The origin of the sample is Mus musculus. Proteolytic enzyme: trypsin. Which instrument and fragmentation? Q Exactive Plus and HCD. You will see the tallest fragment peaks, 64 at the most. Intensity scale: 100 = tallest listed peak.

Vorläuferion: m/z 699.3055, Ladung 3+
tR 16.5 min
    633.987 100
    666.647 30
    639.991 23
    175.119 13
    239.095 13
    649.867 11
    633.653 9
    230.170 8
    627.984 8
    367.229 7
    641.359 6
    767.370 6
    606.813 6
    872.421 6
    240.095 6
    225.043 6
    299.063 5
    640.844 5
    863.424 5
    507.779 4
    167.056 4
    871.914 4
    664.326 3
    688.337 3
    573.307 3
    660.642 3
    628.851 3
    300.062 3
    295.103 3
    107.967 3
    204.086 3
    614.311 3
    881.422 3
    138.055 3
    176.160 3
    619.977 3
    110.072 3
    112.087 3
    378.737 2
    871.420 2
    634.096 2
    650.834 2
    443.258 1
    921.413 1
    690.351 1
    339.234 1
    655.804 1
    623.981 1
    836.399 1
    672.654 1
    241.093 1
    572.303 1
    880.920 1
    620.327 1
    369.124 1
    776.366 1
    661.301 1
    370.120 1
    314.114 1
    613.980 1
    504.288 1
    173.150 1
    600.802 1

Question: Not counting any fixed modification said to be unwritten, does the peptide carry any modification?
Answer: Affirmative: a TMT 6/10/11-plex tag on the N-terminus, phosphorylation on S3, phosphorylation on S5 and a TMT 6/10/11-plex tag on K9.

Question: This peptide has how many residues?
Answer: Length: 12 residues.

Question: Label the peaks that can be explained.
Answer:
110.072	H immonium
112.087	R-NH3 immonium
175.119	y1
230.170	tag ion
339.234	a1
367.229	b1
378.737	y4^2+
443.258	y5^2+
504.288	b2
507.779	y6^2+
572.303	y7^2+
573.307	b3-H3PO4
606.813	y8-H3PO4^2+
655.804	y8^2+
664.326	y9-H3PO4^2+
666.647	p-H3PO4^3+
688.337	b4-H3PO4

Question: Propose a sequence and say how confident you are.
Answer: {"(tmt)-HHS(ph)DS(ph)EEEK(tmt)SHR": "99%"}

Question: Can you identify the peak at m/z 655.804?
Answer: Assignment for m/z 655.804: y8^2+, i.e. the last 8 residues (SEEEKSHR), charge 2+.

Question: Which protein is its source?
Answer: Zinc finger CCCH domain-containing protein 4 (Zc3h4, Q6ZPZ3), residues 90 to 101.

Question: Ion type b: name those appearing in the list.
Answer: b1 and b2.

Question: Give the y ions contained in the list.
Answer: y1, y4, y5, y6, y7 and y8.